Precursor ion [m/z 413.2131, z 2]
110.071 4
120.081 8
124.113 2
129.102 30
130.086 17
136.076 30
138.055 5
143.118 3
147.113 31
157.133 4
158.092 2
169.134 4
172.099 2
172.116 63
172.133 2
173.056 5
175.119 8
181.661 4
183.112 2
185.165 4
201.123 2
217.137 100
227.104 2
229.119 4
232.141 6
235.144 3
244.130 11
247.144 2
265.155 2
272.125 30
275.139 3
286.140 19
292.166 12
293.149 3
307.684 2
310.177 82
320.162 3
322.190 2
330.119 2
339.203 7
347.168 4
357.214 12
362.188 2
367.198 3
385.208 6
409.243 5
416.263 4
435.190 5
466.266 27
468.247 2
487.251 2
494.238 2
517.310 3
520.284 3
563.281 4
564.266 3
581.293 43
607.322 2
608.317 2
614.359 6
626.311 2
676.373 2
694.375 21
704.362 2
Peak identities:
* 147.11 = y1
* 310.18 = y2
* 409.24 = y3
* 466.27 = y4
* 581.29 = y5
* 694.38 = y6
* 129.10 = y1-H2O
* 130.09 = y1-NH3
* 292.17 = y2-H2O
* 293.15 = y2-NH3
* 563.28 = y5-H2O
* 564.27 = y5-NH3
* 676.37 = y6-H2O
* 217.14 = a2
* 173.06 = internal-DG
* 201.12 = internal-ID-CO
* 229.12 = internal-ID
* 272.13 = internal-DGV
* 286.14 = internal-IDG
* 320.16 = internal-GVY
* 385.21 = internal-IDGV
* 435.19 = internal-DGVY
* 136.08 = Y immonium
Best candidate: MIDGVYK
Match confidence: very high, 99%
Elemental formula: C37H60N8O11S | Monoisotopic mass: 824.4102 Da | Error: +1.7 ppm | Matched intensity: 69% | Bond coverage: 6 of 6 | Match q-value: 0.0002 | Protein match: ESX-1 secretion-associated protein EspE (espE, P9WJD3)

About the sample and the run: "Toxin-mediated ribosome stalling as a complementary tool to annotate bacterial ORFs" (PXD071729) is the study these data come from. Sampled organism(s): Mycobacterium tuberculosis H37Rv. The digest was prepared with trypsin. Data were collected on Orbitrap Eclipse.